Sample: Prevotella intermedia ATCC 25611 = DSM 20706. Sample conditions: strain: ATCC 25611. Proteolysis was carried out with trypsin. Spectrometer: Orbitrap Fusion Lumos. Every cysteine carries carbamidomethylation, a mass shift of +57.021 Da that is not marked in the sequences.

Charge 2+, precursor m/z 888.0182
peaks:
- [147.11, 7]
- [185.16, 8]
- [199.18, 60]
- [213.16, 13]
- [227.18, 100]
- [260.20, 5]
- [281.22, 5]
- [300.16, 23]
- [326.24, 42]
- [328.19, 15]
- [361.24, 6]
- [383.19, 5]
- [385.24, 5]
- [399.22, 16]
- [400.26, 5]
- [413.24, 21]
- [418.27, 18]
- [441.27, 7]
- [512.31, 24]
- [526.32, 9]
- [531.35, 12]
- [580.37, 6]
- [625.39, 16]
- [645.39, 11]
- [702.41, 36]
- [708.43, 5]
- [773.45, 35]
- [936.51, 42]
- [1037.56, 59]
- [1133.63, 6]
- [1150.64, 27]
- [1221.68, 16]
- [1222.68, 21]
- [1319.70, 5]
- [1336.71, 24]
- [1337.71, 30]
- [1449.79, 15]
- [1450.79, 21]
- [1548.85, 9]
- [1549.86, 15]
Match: IIVLDALTYAGNLGTIK
Match confidence: 0.99
Competing matches: none in contention
Chemical formula: C82H139N19O24
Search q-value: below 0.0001
Residues whose order the peaks leave open: none
Peak identities: 147.11 = y1, 185.16 = int(IV-28), 199.18 = a2, 213.16 = int(IV), 227.18 = b2, 260.20 = y2, 300.16 = int(LDA), 326.24 = b3, 328.19 = int(VLD), 361.24 = y3, 385.24 = int(LGTI), 399.22 = int(VLDA), 400.26 = y4-18, 413.24 = int(LDAL), 418.27 = y4, 441.27 = int(IVLD), 531.35 = y5, 625.39 = b6, 645.39 = y6, 702.41 = y7, 773.45 = y8, 936.51 = y9, 1037.56 = y10, 1150.64 = y11, 1221.68 = y12, 1222.68 = y12 isotope, 1336.71 = y13, 1337.71 = y13 isotope, 1449.79 = y14, 1450.79 = y14 isotope, 1548.85 = y15, 1549.86 = y15 isotope